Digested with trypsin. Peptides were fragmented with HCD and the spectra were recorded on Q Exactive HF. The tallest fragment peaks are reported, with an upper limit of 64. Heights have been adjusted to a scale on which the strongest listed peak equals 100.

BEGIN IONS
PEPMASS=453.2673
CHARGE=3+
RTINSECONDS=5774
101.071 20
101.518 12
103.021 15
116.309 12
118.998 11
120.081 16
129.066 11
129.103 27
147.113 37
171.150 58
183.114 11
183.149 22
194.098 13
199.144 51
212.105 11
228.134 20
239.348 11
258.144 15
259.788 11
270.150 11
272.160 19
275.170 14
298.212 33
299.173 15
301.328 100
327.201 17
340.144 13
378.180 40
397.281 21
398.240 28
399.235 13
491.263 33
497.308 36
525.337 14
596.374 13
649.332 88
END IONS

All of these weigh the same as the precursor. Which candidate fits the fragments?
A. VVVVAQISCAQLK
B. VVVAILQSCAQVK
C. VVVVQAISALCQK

Answer: C
Matched b and y ion counts: 6 for A, 3 for B and 10 for C.

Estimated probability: 99%
Labelled peaks: {"y1": 147.113, "y2": 275.170, "y3": 378.180, "y4": 491.263, "y6": 649.332, "b2": 199.144, "b3": 298.212, "b4": 397.281, "b5": 525.337, "b6": 596.374, "y1-H2O": 129.103, "y2-NH3": 258.144, "a2": 171.150, "VQ internal": 228.134, "AIS internal": 272.160, "VQA internal": 299.173, "VVQ internal": 327.201, "VVQA internal": 398.240, "imm Q": 101.071}